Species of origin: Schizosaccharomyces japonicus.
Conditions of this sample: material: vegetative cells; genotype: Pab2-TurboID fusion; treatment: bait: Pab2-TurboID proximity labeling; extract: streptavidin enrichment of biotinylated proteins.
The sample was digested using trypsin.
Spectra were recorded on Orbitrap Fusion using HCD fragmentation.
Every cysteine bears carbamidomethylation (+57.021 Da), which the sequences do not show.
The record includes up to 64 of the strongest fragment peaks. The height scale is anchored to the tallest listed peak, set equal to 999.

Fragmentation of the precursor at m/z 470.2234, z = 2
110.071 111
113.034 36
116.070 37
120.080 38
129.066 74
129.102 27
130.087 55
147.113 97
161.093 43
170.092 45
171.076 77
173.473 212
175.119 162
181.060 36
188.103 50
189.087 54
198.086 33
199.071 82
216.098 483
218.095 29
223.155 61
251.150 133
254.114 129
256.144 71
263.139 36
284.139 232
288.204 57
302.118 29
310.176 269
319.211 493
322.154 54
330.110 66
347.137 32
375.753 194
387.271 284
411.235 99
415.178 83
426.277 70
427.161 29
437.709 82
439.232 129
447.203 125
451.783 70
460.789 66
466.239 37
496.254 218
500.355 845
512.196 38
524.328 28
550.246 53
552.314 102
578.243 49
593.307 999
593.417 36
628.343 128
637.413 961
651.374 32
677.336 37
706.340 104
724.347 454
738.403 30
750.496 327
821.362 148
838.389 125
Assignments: 147.113 (y1); 310.176 (y2); 496.254 (y3); 593.307 (y4); 724.347 (y5); 838.389 (y6); 216.098 (b2); 347.137 (b3); 129.102 (y1-18); 130.087 (y1-17); 821.362 (y6-17); 198.086 (b2-18); 199.071 (b2-17); 330.110 (b3-17); 427.161 (b4-17); 188.103 (a2); 415.178 (int(MPW)); 447.203 (int(PWY)); 578.243 (int(MPWY))
Sequence: TNMPWYK, very high, 99%
Modifications: none
Formula: C44H62N10O11S
Monoisotopic mass: 938.4320 Da
Precursor mass error: +0.2 ppm
Intensity explained: 36%
Specificity: one end was not made by the enzyme
Order not fixed by the main ion series: none